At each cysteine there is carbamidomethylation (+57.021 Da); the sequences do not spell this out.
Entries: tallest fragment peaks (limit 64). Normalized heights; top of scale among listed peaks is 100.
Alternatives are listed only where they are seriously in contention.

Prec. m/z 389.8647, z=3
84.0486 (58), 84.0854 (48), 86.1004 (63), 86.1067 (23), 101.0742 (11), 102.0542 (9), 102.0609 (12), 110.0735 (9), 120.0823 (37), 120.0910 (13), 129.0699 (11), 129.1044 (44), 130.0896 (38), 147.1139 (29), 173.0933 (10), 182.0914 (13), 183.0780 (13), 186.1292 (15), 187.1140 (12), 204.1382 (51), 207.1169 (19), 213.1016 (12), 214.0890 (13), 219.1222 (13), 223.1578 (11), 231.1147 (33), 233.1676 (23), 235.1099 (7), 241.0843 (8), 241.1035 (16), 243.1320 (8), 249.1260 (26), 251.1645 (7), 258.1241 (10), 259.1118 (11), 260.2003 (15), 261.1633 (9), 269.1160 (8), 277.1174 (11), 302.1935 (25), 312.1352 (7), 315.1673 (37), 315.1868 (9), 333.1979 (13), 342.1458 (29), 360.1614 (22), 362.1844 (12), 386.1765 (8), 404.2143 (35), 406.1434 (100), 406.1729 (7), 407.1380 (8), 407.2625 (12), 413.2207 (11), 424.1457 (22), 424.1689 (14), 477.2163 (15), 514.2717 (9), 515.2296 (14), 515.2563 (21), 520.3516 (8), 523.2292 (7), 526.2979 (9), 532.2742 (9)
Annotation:
147.11,y1
204.14,y2
404.21,y4
532.27,y5
277.12,b2
424.15,b3
523.23,b4
129.10,y1-H2O
315.17,y3-H2O
514.27,y5-H2O
515.26,y5-NH3
258.12,y5-NH3 2+
259.11,b2-H2O
406.14,b3-H2O
102.05,a1
249.13,a2
120.08,imm F
Proposed peptide: EFM(+15.99)VLQAEGK
ID confidence: confident, 99%
Runners-up: nothing close
Mods: oxidation on M3; Formula: C51H82N12O17S; Calculated monoisotopic mass: 1166.5642 Da; Intensity explained: 38%; Order not fixed by the main ion series: E1-F2, A7-E8

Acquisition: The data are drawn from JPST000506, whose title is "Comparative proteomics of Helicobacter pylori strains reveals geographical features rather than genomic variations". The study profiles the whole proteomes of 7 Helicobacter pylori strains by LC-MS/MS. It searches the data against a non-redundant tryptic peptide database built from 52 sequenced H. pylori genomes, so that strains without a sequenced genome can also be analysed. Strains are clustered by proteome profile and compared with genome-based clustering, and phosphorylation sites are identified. Sample conditions: organism: Helicobacter pylori. Proteins were proteolysed with trypsin.